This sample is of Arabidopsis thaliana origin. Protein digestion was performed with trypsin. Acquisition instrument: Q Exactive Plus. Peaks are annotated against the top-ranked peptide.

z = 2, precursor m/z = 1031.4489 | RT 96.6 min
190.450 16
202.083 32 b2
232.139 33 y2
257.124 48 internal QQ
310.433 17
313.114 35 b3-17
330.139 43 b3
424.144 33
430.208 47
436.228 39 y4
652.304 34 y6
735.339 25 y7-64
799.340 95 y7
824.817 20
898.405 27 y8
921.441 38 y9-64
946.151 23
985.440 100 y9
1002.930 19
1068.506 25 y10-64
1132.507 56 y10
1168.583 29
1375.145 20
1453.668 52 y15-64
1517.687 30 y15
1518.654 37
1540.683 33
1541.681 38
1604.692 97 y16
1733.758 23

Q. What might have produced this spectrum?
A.
1. SNQQSGGGDVFSVM[Oxidation]SEGFGR, 0.99

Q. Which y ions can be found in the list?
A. y2, y4, y6, y7, y8, y9, y10, y15 and y16.

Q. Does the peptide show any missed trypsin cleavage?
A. None present.